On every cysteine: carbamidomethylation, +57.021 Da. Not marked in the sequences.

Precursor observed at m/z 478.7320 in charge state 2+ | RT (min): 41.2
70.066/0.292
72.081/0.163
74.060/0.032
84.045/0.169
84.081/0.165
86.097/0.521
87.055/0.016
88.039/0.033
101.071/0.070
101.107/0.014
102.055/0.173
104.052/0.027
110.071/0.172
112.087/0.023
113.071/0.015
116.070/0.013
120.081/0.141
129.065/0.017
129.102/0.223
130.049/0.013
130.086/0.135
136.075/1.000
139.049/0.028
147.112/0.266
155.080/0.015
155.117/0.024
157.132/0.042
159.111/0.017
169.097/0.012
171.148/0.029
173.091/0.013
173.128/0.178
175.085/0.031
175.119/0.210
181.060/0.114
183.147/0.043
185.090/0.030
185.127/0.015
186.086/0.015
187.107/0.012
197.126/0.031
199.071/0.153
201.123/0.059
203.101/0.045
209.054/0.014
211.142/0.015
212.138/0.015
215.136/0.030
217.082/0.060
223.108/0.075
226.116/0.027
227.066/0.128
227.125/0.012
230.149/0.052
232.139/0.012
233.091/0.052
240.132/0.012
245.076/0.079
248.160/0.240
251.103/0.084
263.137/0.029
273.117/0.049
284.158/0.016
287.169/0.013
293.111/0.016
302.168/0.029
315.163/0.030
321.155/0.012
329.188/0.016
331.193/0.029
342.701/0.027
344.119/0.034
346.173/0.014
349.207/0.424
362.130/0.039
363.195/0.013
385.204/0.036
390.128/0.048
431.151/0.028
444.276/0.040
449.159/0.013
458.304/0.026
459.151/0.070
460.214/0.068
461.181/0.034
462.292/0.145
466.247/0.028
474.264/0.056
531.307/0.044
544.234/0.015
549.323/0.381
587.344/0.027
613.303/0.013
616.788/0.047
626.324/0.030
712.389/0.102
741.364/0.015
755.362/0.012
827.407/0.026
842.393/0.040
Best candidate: EDYSITTK
Match confidence: 0.99
Molecular formula: C41H65N9O17 | Monoisotopic mass: 955.4498 Da | Explained intensity: 66% | Backbone bonds with an ion: 7 of 7 | Source protein: Probable ATP-dependent RNA helicase DDX23 (Ddx23, D3Z0M9) | Measured neutral mass: 955.449 Da | Stretches of unproven order: none
Fragment matches:
imm(T)	74.060
imm(E-H2O)	84.045
imm(K-NH3)	84.081
imm(L/I)	86.097
imm(D)	88.039
imm(K)	101.107
a1	102.055
y1-H2O	129.102
y1-NH3	130.086
imm(Y)	136.075
y1	147.112
int SI-CO	173.128
int TT-H2O	185.090
int IT-H2O	197.126
int SI	201.123
int TT	203.101
int IT	215.136
a2	217.082
int YS-CO	223.108
b2-H2O	227.066
y2-H2O	230.149
int YS-H2O	233.091
b2	245.076
y2	248.160
int YS	251.103
int SIT-H2O	284.158
int SIT	302.168
y3-H2O	331.193
y3	349.207
b3-H2O	390.128
y4-H2O	444.276
y4	462.292
y5-H2O	531.307
y5	549.323
y6	712.389
y7	827.407

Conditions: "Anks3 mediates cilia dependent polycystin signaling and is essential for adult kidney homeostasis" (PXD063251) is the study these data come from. The sample was sourced from Mus musculus. Sample conditions: strain: Pkd1 flox/flox; Pax8rtTA; TetOCre; material: primary kidney cell culture; extract: anti-Anks3 immunoprecipitate, 75 kDa gel band. Proteolysis was carried out with trypsin. What were the spectra measured on? Q Exactive Plus.